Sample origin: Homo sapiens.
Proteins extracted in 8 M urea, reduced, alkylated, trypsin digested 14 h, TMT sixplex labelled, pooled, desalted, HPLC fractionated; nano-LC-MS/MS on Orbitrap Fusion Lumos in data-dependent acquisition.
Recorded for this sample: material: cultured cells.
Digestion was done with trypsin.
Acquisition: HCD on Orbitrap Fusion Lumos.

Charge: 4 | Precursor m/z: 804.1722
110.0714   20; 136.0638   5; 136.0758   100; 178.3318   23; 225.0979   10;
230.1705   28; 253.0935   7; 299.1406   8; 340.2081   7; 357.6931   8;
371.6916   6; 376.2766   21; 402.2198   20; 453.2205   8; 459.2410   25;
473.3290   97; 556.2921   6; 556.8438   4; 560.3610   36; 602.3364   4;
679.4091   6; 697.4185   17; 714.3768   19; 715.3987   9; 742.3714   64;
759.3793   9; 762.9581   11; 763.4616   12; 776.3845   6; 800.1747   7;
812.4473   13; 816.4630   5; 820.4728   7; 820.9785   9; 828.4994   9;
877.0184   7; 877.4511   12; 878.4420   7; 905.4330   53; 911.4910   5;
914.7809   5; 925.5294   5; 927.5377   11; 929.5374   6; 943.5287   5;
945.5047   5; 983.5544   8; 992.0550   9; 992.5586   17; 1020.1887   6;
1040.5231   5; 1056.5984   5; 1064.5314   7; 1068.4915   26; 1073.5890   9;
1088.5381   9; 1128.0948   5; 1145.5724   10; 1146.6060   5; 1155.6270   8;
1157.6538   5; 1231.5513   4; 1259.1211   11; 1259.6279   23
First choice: [TMT6plex]-GDGPWYYYETIDK[TMT6plex]ELIDHSPK[TMT6plex] (prob. 0.99)
Modified residues: a TMT 6/10/11-plex tag on the N-terminus, a TMT 6/10/11-plex tag on K13 and a TMT 6/10/11-plex tag on K21 | Elemental formula: C141[13C]12H224N29[15N]3O43 | Monoisotopic mass: 3212.6639 Da | Matched intensity: 78% | Bonds covered: 18 of 20 | From protein: NADH dehydrogenase [ubiquinone] 1 beta subcomplex subunit 5, mitochondrial (NDUFB5, O43674) | Protein positions: 164-184 | Taxon: Homo sapiens
Peak identities:
- 376.2766: y1+ +K[TMT6plex]
- 473.3290: y2+ +P
- 560.3610: y3+ +S
- 697.4185: y4+ +H
- 812.4473: y5+ +D
- 925.5294: y6+ +I
- 762.9581: y9++ +K[TMT6plex]EL
- 820.4728: y10++ +D
- 877.0184: y11++ +I
- 927.5377: y12++ +T
- 992.0550: y13++ +E
- 1073.5890: y14++ +Y
- 402.2198: b2+ +[TMT6plex]-GD
- 459.2410: b3+ +G
- 556.2921: b4+ +P
- 742.3714: b5+ +W
- 905.4330: b6+ +Y
- 1068.4915: b7+ +Y
- 1231.5513: b8+ +Y
- 1088.5381: b14++
- 1259.1211: b17++ +LID
- 679.4091: y4-H2O+
- 340.2081: y4-H2O++
- 983.5544: y13-NH3++
- 1146.6060: y15-NH3++
- 714.3768: a5+
- 225.0979: int. HS
- 253.0935: int. DH
- 602.3364: int. DK[TMT6plex]E
- 110.0714: imm. H
- 136.0758: imm. Y
- 230.1705: cleaved tag
- 763.4616: y9++ M+1
- 820.9785: y10++ M+1
- 992.5586: y13++ M+1
- 1259.6279: b17++ M+1